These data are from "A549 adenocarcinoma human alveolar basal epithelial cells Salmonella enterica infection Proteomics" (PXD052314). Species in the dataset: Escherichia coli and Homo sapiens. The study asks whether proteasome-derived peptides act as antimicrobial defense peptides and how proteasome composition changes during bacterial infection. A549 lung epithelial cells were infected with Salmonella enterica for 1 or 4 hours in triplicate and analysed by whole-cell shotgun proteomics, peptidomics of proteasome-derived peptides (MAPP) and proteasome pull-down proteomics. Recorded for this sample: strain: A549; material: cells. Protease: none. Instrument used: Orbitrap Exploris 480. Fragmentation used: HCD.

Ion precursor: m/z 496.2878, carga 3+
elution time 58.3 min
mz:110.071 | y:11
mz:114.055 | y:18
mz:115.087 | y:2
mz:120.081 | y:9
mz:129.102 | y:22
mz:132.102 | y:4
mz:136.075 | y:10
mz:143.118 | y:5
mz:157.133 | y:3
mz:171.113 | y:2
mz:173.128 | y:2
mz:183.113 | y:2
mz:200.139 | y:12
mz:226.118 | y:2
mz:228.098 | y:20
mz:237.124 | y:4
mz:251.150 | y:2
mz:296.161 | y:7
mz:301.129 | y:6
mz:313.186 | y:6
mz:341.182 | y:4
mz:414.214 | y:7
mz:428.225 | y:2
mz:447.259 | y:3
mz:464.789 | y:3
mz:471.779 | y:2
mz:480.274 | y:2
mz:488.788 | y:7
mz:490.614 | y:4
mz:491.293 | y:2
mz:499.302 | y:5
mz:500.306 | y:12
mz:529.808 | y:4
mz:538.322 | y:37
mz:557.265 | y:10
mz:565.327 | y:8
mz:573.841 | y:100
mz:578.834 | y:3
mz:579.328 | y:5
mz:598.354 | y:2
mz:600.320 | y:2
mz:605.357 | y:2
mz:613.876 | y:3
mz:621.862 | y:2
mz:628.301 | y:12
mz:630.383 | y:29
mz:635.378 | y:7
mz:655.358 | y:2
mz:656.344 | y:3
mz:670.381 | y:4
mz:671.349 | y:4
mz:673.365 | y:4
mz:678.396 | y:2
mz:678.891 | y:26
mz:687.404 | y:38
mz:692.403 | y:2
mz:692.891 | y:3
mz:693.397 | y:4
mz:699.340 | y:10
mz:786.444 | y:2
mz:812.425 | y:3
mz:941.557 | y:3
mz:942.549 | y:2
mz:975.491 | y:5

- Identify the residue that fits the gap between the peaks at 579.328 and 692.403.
  Gap: 113.075 | Match: leucine or isoleucine (L/I) | Residue mass: 113.084

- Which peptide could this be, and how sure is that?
  [Acetyl]-ANIAVQRIKREF
Posterior probability: 0.99
Close rivals: none close

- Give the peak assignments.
    114.055 b1
  120.081 imm(F)
  143.118 AV-CO internal
  171.113 AV internal
  226.118 y3²⁺
  228.098 b2
  313.186 a3
  341.182 b3
  480.274 y7-NH3²⁺
  488.788 y7²⁺
  490.614 parent-NH3³⁺
  529.808 y8-NH3²⁺
  538.322 y8²⁺
  565.327 y9-NH3²⁺
  573.841 y9²⁺
  579.328 y4
  630.383 y10²⁺
  678.396 y11-H2O²⁺
  678.891 y11-NH3²⁺
  687.404 y11²⁺
  692.403 y5
Apparently also in the isolation window: AREAEAAIYHLQL, 3+, precursor 495.60. Ions: y1 132.102, b4 428.225, b5 557.265, b6 628.301, y5 673.365, b7 699.340, b8 812.425, b9 975.491